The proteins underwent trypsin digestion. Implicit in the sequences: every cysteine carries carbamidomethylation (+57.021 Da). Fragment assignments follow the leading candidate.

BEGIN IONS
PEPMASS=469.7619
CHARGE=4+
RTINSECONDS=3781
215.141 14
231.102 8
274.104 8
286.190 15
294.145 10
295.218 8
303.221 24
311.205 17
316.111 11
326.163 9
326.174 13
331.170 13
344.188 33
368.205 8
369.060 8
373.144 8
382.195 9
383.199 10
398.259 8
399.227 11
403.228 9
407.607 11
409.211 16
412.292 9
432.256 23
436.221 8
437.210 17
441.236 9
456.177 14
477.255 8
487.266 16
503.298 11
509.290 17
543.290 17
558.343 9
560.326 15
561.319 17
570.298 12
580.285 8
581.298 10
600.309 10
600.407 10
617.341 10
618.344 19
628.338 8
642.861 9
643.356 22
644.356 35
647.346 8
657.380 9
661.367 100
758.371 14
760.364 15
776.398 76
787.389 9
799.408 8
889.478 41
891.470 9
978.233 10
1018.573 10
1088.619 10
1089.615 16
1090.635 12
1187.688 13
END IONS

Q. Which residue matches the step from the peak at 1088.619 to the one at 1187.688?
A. The gap is 99.069, which matches valine (V), residue mass 99.068.

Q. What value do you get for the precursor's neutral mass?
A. Evaluating 4 × (m/z − 1.00728) gives 1875.018 Da.

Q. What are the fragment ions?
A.
| m/z | ion |
|---|---|
| 303.221 | y2 |
| 432.256 | y3 |
| 503.298 | y4 |
| 560.326 | y5 |
| 661.367 | y6 |
| 776.398 | y7 |
| 889.478 | y8 |
| 509.290 | y9^2 |
| 1088.619 | y10 |
| 1187.688 | y11 |
| 286.190 | y2-NH3 |
| 543.290 | y5-NH3 |
| 643.356 | y6-H2O |
| 758.371 | y7-H2O |
| 274.104 | int DTG |
| 326.174 | int LTE-H2O |
| 344.188 | int LTE |

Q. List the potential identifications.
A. MTLTEIVAKIDTGAEKR, probability 0.99

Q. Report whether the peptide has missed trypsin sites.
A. Uncut after K9 and K16; total 2.

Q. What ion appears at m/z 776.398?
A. Peak at m/z 776.398, assigned y7: the last 7 residues (DTGAEKR), charge 1+.